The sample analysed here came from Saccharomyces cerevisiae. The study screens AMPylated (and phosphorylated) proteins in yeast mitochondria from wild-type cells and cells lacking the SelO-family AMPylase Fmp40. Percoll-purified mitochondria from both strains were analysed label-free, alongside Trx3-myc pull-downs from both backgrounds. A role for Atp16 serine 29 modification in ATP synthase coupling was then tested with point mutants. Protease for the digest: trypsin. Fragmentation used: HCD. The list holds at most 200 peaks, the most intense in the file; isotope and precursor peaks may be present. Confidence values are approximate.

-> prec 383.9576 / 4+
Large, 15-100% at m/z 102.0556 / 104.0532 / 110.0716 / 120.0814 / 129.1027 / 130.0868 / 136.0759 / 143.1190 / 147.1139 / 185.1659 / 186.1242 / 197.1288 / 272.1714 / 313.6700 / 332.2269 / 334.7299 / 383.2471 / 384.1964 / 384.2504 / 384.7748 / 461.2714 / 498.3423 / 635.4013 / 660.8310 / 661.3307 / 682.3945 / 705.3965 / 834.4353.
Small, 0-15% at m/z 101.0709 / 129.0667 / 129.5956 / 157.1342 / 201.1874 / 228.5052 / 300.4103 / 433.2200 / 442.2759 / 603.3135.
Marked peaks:
- y1, 147.1139
- y3, 332.2269
- y4, 461.2714
- y6, 705.3965
- y7, 834.4353
- y10²⁺, 603.3135
- y11²⁺, 660.8310
- y1-H2O, 129.1027
- y1-NH3, 130.0868
- y2-NH3²⁺, 129.5956
- a2, 185.1659
- immonium E, 102.0556
- immonium M, 104.0532
- y11²⁺ 13C, 661.3307
Candidate peptides:
1) IVDNEKELMEGKK [0.99]
Mods: none | Molecular formula: C65H113N17O23S | Precursor error: +6.3 ppm | Explained intensity: 37% | Cleavages seen: 7 of 12 | Organism: Saccharomyces cerevisiae | Neutral mass: 1531.801 Da